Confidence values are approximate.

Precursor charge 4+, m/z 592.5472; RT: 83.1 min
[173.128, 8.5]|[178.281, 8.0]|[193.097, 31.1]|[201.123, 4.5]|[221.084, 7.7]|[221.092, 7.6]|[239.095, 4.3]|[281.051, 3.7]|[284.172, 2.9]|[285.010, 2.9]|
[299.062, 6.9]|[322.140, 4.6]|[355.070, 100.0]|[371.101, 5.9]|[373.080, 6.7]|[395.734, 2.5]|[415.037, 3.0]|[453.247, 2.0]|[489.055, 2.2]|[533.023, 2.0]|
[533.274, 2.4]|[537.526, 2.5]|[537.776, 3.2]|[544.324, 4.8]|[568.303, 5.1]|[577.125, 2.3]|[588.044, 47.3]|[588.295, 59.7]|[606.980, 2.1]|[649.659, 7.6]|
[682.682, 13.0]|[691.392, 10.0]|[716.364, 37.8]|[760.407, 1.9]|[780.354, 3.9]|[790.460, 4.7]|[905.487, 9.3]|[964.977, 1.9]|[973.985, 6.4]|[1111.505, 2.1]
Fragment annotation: 284.172 -> y2 | 544.324 -> y4 | 691.392 -> y5 | 790.460 -> y6 | 395.734 -> y6²⁺ | 905.487 -> y7 | 453.247 -> y7²⁺ | 568.303 -> y14³⁺ | 973.985 -> y16²⁺ | 649.659 -> y16³⁺ | 682.682 -> y17³⁺ | 716.364 -> y18³⁺ | 537.526 -> y18⁴⁺ | 221.092 -> b2 | 322.140 -> b3 | 964.977 -> y16-H2O²⁺ | 780.354 -> b14-H2O²⁺ | 193.097 -> a2 | 588.044 -> precursor-H2O⁴⁺ | 588.295 -> precursor-NH3⁴⁺ | 173.128 -> int. TV-CO | 201.123 -> int. TV | 537.776 -> y18⁴⁺ M+1
Plausible peptides: {"GYTVEDLHEFSAIDVFFLHK": "fairly confident, 90%"}
Chemical formula: C112H159N25O32 | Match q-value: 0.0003 | From protein: Carbamoyl phosphate synthase pyrimidine-specific large chain (pyrAB, P25994) | Location: 442-461 | Organism: Bacillus subtilis | Order not fixed by the main ion series: G1-Y2, E5-D6, L7-I13, F17-L18, H19-K20

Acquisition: Organism(s): Bacillus subtilis subsp. subtilis str. 168. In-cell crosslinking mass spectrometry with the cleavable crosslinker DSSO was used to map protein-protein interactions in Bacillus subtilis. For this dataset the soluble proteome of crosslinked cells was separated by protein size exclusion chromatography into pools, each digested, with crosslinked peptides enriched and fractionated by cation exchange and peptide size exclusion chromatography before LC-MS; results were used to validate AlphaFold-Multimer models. Sample details: strain: 168; material: cells, soluble proteome; treatment: in-cell crosslinking with DSSO; extract: crosslinked peptides enriched by cation exchange and size exclusion chromatography. Protein digestion was performed with trypsin. MS/MS acquired on Orbitrap Fusion Lumos.